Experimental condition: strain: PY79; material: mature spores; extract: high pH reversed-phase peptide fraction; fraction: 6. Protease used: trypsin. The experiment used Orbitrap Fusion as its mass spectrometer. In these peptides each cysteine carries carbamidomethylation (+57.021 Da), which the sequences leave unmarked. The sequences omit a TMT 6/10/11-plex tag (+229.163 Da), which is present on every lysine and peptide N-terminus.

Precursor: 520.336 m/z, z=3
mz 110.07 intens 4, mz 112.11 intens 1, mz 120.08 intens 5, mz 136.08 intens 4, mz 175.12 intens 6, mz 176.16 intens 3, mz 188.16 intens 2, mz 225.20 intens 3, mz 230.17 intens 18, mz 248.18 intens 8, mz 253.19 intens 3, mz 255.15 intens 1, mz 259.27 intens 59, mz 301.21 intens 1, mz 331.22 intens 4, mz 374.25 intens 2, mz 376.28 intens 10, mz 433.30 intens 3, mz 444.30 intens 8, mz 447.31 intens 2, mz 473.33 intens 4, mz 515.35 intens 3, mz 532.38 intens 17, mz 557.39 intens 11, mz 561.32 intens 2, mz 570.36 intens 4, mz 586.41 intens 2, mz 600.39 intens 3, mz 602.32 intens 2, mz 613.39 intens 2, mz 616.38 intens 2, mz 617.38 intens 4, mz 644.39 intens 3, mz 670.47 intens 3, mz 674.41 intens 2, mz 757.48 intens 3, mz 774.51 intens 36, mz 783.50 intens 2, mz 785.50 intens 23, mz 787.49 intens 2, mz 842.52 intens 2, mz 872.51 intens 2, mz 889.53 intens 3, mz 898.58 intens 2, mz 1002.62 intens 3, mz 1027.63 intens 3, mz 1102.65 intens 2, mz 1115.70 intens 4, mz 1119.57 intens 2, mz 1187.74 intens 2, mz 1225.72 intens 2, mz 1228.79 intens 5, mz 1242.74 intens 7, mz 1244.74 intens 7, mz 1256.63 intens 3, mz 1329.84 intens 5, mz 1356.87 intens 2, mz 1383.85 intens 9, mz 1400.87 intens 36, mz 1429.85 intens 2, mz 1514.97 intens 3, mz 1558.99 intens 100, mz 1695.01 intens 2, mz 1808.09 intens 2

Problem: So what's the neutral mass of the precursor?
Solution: Neutral mass = 3 × (m/z − 1.00728) = 1557.986 Da.

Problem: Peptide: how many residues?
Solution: 9 residues in total.

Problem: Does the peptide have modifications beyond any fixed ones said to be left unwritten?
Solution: None to report.

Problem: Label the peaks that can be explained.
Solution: 175.12 y1; 532.38 y2; 774.51 y4; 889.53 y5; 1002.62 y6; 1115.70 y7; 1228.79 y8; 331.22 b1; 444.30 b2; 557.39 b3; 670.47 b4; 785.50 b5; 898.58 b6; 1027.63 b7; 515.35 y2-NH3; 644.39 y3-NH3; 757.48 y4-NH3; 872.51 y5-NH3; 1558.99 parent; 600.39 int. LEK; 230.17 intact tag

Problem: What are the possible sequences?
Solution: TLLLDLEKR (99%)